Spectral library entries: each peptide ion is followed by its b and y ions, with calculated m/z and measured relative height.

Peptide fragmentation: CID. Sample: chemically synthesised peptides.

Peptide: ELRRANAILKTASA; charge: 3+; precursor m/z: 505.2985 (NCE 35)
177.087  6.4 = y(2)
200.121  1.4 = b(3)^2
239.137  0.3 = y(5)^2
243.134  0.4 = b(2)
248.124  1.6 = y(3)
278.172  1.8 = b(4)^2
349.172  0.8 = y(4)
352.221  0.9 = y(7)^2
370.712  2.3 = b(6)^2
399.235  2.4 = b(3)
406.230  7.8 = b(7)^2
444.761  1.8 = y(9)^2
462.772  100.0 = b(8)^2
477.267  4.8 = y(5)
480.280  3.0 = y(10)^2
519.314  19.4 = b(9)^2
555.336  2.9 = b(4)
558.330  1.4 = y(11)^2
583.362  37.9 = b(10)^2
590.351  7.8 = y(6)
633.886  5.1 = b(11)^2
636.381  0.9 = y(12)^2
669.404  21.0 = b(12)^2
692.923  0.3 = y(13)^2
703.435  3.4 = y(7)
712.920  3.9 = b(13)^2
740.416  0.7 = b(6)
774.472  1.5 = y(8)
811.453  2.4 = b(7)
888.515  0.2 = y(9)
924.537  0.1 = b(8)
959.552  0.2 = y(10)
1037.621  0.2 = b(9)

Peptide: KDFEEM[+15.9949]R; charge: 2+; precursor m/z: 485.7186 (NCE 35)
175.119  16.1 = y(1)
244.129  8.5 = b(2)
322.154  36.9 = y(2)
325.145  4.9 = b(5)^2
364.158  10.0 = y(5)^2
391.198  12.9 = b(3)
421.671  14.1 = y(6)^2
451.197  26.2 = y(3)
520.240  11.7 = b(4)
580.240  22.5 = y(4)
649.283  27.7 = b(5)
727.308  51.5 = y(5)
796.318  4.0 = b(6)
842.335  100.0 = y(6)

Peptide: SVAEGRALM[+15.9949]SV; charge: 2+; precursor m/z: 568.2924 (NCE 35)
187.108  15.0 = b(2)
205.118  17.7 = y(2)
258.145  8.7 = b(3)
300.659  0.5 = b(6)^2
336.177  0.5 = b(7)^2
352.154  27.4 = y(3)
375.202  1.0 = y(7)^2
387.187  10.8 = b(4)
439.724  4.1 = y(8)^2
444.209  2.0 = b(5)
465.238  7.0 = y(4)
466.237  50.7 = b(9)^2
475.242  100.0 = y(9)^2
509.753  45.8 = b(10)^2
524.776  2.9 = y(10)^2
536.275  30.0 = y(5)
600.310  7.7 = b(6)
671.347  9.2 = b(7)
692.376  4.5 = y(6)
749.397  31.0 = y(7)
784.431  46.2 = b(8)
878.440  18.1 = y(8)
931.467  48.3 = b(9)
949.477  42.0 = y(9)
1018.499  2.5 = b(10)